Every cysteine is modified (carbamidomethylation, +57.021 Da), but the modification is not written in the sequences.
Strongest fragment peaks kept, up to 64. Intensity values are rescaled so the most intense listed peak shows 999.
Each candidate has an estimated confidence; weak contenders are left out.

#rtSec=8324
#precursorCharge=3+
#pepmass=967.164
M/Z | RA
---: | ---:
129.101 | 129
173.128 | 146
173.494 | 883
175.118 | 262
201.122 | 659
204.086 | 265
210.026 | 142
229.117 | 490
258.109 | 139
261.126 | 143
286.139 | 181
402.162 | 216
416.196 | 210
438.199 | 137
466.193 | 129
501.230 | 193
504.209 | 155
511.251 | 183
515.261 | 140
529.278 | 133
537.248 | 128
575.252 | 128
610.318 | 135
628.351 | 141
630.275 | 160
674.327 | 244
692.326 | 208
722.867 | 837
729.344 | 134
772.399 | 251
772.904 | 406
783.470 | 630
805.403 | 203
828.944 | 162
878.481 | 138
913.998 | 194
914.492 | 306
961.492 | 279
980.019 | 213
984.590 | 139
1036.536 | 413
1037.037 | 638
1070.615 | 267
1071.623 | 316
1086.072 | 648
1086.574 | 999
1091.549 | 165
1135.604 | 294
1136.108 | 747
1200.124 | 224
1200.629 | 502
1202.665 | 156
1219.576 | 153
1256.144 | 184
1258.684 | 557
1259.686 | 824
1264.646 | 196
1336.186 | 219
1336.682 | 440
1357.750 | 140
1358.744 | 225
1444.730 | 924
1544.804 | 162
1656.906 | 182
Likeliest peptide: VEGSQEVVNMAVIVPKEEGVISVSEDR - 0.99
PTMs: none
Calculated monoisotopic mass: 2898.4645 Da
Share of listed intensity explained: 60%
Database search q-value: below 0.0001
Protein: WD repeat and FYVE domain-containing protein 2 (Wdfy2, Q8BUB4)
Measured neutral mass: 2898.470 Da
Peak identities:
* 1086.574 = y20^2+ M+1
* 1444.730 = y13
* 722.867 = y13^2+
* 1136.108 = y21^2+ M+1
* 201.122 = a2
* 1086.072 = y20^2+
* 1037.037 = y19^2+ M+1
* 1200.629 = y22^2+ M+1
* 229.117 = b2
* 1336.682 = y25^2+ M+1
* 1036.536 = y19^2+
* 772.904 = y14^2+ M+1
* 914.492 = y17^2+ M+1
* 1135.604 = y21^2+
* 961.492 = y9
* 175.118 = y1
* 772.399 = y14^2+
* 1200.124 = y22^2+
* 1336.186 = y25^2+
* 402.162 = y3-NH3
* 416.196 = internal VNMA
* 692.326 = y6
* 805.403 = y7
* 913.998 = y17^2+
* 501.230 = b5
* 286.139 = b3
* 828.944 = y15^2+
* 630.275 = b6
* 1219.576 = y11
* 878.481 = y16^2+
* 729.344 = b7

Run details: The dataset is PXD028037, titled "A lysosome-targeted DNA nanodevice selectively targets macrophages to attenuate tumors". The biological source of the sample is Mus musculus. The study asks why tumor-associated macrophages cross-present antigens poorly, linking this to hyperactive lysosomal cysteine protease activity, and tests a lysosome-targeted DNA nanodevice (E64-DNA) that inhibits these proteases in mouse tumor models. Proteomics compared whole-cell lysates of M1 and M2 bone marrow-derived macrophages and sorted M1-like and M2-like tumor-associated macrophages. The digesting enzyme was trypsin. Setup: Orbitrap Fusion Lumos, HCD.